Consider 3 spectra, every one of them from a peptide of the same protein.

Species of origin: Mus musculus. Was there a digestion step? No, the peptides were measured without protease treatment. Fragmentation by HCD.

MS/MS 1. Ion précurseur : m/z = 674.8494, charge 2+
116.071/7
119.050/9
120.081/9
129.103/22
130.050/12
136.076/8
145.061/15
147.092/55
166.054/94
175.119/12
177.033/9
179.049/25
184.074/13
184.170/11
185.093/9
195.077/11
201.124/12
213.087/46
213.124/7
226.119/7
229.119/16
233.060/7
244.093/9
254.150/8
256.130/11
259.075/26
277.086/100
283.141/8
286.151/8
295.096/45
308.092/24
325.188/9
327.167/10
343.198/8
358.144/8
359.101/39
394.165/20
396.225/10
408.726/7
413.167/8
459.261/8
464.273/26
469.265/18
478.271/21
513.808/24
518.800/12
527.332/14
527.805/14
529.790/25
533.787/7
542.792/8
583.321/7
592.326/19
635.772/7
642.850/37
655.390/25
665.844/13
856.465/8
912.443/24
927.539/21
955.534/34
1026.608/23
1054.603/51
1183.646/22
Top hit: (ac)-SRKIQGGSVVEM(ox)
Reliability: 99%
Matched peaks: [(166.054, "y1"), (295.096, "y2"), (394.165, "y3"), (130.050, "b1"), (286.151, "b2"), (527.332, "b4"), (655.390, "b5"), (856.465, "b8"), (955.534, "b9"), (478.271, "b9++"), (1054.603, "b10"), (527.805, "b10++"), (1183.646, "b11"), (592.326, "b11++"), (277.086, "y2-H2O"), (469.265, "b9-H2O++"), (518.800, "b10-H2O++"), (583.321, "b11-H2O++"), (927.539, "a9"), (1026.608, "a10"), (642.850, "precursor-CH4SO++"), (665.844, "precursor-H2O++"), (145.061, "internal GS"), (201.124, "internal VE-CO"), (229.119, "internal VE"), (343.198, "internal GSVV")]

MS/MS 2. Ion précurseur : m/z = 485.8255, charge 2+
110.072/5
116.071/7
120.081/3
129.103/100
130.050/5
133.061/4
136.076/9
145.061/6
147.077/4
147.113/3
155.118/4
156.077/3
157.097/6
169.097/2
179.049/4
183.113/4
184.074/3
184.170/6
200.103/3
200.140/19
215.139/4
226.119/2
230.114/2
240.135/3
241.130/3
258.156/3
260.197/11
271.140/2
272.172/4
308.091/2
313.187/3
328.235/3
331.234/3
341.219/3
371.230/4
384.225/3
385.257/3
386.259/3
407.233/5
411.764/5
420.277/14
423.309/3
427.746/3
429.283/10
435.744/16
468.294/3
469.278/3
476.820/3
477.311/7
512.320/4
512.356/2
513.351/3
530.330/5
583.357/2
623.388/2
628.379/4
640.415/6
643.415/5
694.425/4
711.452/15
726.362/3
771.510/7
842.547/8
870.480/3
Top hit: KAKLAQAKL
Reliability: 99%
Matched peaks: [(260.197, "y2"), (331.234, "y3"), (530.330, "y5"), (643.415, "y6"), (771.510, "y7"), (386.259, "y7++"), (842.547, "y8"), (200.140, "b2"), (328.235, "b3"), (512.356, "b5"), (640.415, "b6"), (711.452, "b7"), (420.277, "b8++"), (183.113, "b2-NH3"), (423.309, "b4-H2O"), (623.388, "b6-NH3"), (694.425, "b7-NH3"), (411.764, "b8-NH3++"), (476.820, "precursor-H2O++"), (477.311, "precursor-NH3++"), (271.140, "internal AQA"), (313.187, "internal LAQ"), (384.225, "internal LAQA")]

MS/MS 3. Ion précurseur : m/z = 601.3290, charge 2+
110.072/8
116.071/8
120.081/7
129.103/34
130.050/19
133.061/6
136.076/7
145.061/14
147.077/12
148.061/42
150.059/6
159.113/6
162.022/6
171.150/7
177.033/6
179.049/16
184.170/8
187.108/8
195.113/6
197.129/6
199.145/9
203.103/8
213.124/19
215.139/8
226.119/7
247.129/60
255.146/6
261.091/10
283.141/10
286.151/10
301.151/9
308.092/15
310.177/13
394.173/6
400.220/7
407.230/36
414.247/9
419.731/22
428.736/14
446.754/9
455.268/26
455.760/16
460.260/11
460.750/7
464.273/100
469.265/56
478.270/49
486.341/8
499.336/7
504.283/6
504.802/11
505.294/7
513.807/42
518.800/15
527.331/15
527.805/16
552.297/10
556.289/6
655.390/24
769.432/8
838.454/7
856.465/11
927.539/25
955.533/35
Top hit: (ac)-SRKIQGGSVVE
Reliability: 99%
Matched peaks: [(148.061, "y1"), (247.129, "y2"), (130.050, "b1"), (286.151, "b2"), (414.247, "b3"), (527.331, "b4"), (655.390, "b5"), (769.432, "b7"), (856.465, "b8"), (428.736, "b8++"), (955.533, "b9"), (478.270, "b9++"), (527.805, "b10++"), (838.454, "b8-H2O"), (419.731, "b8-H2O++"), (469.265, "b9-H2O++"), (518.800, "b10-H2O++"), (499.336, "a4"), (927.539, "a9"), (301.151, "internal GGSV")]

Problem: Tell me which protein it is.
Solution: Isocitrate dehydrogenase [NADP] cytoplasmic (Idh1, O88844).

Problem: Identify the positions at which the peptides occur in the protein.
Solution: SRKIQGGSVVE (2-12), SRKIQGGSVVEM (2-13), KAKLAQAKL (406-414).

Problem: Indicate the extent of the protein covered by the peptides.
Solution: A total of 21 of 414 residues (5%).